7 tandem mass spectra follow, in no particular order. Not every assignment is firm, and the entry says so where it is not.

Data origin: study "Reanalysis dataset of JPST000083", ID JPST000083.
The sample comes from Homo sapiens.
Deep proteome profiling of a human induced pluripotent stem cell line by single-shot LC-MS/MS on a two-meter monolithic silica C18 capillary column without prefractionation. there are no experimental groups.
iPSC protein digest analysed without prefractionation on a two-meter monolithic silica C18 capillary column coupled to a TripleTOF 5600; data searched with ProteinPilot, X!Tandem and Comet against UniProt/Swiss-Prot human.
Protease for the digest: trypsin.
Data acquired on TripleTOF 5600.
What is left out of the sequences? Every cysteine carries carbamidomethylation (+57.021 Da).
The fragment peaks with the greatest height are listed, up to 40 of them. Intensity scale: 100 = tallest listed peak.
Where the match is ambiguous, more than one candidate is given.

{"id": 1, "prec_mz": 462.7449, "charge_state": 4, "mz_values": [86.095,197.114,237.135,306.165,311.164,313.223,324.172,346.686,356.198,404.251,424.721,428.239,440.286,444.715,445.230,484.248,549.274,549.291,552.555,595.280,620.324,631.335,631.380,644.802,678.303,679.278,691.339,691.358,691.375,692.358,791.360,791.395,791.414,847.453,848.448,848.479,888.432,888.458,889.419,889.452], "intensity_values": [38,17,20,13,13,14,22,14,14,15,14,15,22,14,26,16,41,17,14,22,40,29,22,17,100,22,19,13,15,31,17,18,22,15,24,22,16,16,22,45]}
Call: HVSPAGAAVGIPLSEDEAK (90%)
Theoretical neutral mass: 1846.9425 Da; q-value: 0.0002; Source protein: Bifunctional purine biosynthesis protein ATIC (ATIC, P31939); Residues: 267-285; Precursor neutral mass: 1846.950 Da; Residues whose order the peaks leave open: H1-V2, P4-G6, V9-G10, S14-K19
Annotated peaks: immonium L/I (86.10); b2 (237.14); b3 (324.17); y8++ (444.72); b6 (549.27); b7 (620.32); y6 (678.30); b8 (691.36); y7 (791.40); b10 (847.45); y8 (888.43)

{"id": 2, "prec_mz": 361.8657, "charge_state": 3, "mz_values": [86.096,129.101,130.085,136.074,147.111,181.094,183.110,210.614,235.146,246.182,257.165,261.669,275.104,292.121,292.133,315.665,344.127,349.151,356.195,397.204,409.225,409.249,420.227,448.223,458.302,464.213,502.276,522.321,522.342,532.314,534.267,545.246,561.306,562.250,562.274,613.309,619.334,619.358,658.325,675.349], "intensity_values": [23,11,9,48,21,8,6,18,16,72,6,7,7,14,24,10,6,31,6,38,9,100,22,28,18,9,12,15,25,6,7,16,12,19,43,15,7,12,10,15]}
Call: YQGVNLYVK (99%)
Theoretical neutral mass: 1082.5760 Da; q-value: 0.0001; Precursor neutral mass: 1082.575 Da; Residues whose order the peaks leave open: Y1-Q2
Annotated peaks: immonium L/I (86.10); y1-H2O (129.10); y1-NH3 (130.09); immonium Y (136.07); y1 (147.11); y2 (246.18); y4++ (261.67); b2-NH3 (275.10); b2 (292.13); b3 (349.15); parent-NH3+++ (356.20); y3 (409.25); a4 (420.23); b4 (448.22); y4 (522.32); b5-NH3 (545.25); y5-NH3 (619.33); b6-NH3 (658.33); b6 (675.35)

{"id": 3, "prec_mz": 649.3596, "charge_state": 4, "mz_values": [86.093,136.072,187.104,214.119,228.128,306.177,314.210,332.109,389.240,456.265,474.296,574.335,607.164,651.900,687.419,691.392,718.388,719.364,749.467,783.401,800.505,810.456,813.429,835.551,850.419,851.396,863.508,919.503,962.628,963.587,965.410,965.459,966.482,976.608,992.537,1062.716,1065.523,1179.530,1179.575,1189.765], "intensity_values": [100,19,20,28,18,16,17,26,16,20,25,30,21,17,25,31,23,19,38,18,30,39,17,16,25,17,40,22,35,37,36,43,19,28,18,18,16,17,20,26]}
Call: VNPSRLPVVIGGLLDVDCSEDVIK (90%)
Theoretical neutral mass: 2593.3785 Da; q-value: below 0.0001; Source protein: Clathrin heavy chain 1 (CLTC, Q00610); Residues: 807-830; Precursor neutral mass: 2593.409 Da; Residues whose order the peaks leave open: V1-N2, P3-V8, V9-L13, D15-V16, D17-E20, D21-K24
Annotated peaks: b2 (214.12); y4 (474.30); b13++ (651.90); b8 (863.51); y8 (965.41); y10 (1179.53)

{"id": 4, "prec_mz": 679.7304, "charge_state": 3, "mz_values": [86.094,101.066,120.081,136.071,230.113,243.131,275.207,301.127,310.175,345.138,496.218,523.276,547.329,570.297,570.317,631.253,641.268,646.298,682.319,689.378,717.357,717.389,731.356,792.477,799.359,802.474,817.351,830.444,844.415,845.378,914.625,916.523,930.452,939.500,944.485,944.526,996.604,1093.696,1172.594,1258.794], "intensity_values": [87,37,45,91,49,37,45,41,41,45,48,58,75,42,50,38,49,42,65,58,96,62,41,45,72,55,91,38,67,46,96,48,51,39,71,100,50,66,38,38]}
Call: RSSPAAFINPPIGTVTPALK (90%)
Theoretical neutral mass: 2036.1419 Da; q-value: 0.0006; Source protein: Polymerase delta-interacting protein 3 (POLDIP3, Q9BY77); Residues: 125-144; Precursor neutral mass: 2036.169 Da; Residues whose order the peaks leave open: R1-A6, P11-K20
Annotated peaks: immonium L/I (86.09); immonium F (120.08); y11++ (547.33); b6 (570.30); b7 (717.36); b8 (830.44); b9 (944.49); y10 (996.60)

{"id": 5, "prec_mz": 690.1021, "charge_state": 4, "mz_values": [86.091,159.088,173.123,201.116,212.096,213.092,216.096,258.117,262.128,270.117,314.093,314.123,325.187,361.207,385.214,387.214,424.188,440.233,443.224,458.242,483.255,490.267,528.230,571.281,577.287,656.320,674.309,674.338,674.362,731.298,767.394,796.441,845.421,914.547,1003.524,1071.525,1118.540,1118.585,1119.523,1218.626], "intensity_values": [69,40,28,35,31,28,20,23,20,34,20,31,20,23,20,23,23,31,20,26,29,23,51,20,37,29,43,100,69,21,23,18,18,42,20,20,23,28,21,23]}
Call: SIWAFGPDATGPNILVDDTLPSEVDK (60%) / another sequence or form (40%)
Precursor neutral mass: 2756.379 Da
Annotated peaks: PNI internal (325.19); y3 (361.21); y7-H2O++ (385.21); b4-H2O (440.23); b4 (458.24); PSEVD internal (528.23); y5 (577.29); y6-H2O (656.32); y6 (674.34); y10 (1118.54)

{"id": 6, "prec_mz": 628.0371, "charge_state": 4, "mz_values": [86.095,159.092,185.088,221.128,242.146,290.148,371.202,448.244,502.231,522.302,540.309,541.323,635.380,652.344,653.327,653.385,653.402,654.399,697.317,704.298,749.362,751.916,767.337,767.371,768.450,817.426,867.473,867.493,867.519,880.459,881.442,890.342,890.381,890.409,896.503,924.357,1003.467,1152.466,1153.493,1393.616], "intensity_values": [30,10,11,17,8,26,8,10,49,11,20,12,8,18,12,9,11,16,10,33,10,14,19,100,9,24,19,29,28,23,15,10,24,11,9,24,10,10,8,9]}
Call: LQEVPHEGPMCDLLWSDPDDR (90%)
Theoretical neutral mass: 2508.1050 Da; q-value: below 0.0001; Precursor neutral mass: 2508.119 Da; Residues whose order the peaks leave open: L1-Q2, V4-D12, S16-D17, P18-D19, D20-R21
Annotated peaks: immonium L/I (86.10); immonium W (159.09); b2 (242.15); y2 (290.15); b3 (371.20); y4 (502.23); b12++ (697.32); y6 (704.30); y7 (890.38); y8 (1003.47); b12 (1393.62)

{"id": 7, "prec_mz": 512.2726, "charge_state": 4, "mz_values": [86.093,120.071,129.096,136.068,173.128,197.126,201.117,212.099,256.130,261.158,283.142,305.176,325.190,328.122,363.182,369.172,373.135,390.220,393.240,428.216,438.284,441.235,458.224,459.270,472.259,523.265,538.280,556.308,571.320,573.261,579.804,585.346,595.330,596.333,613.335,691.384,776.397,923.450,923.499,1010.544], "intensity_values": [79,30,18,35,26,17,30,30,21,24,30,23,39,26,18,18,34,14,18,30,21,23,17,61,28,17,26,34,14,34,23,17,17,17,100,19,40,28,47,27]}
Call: SLEGADLPNLLFYGPPGTGK (90%)
Theoretical neutral mass: 2045.0470 Da; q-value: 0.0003; Source protein: Replication factor C subunit 4 (RFC4, P35249); Residues: 65-84; Precursor neutral mass: 2045.061 Da; Residues whose order the peaks leave open: S1-A5, L7-L11, P15-G17, T18-K20
Annotated peaks: a2 (173.13); PGT internal (256.13); y3 (305.18); b4-H2O (369.17); EGAD internal (373.14); b5 (458.22); y6 (556.31); b6 (573.26); y7-H2O (595.33); y7 (613.34); y8 (776.40); y9 (923.45)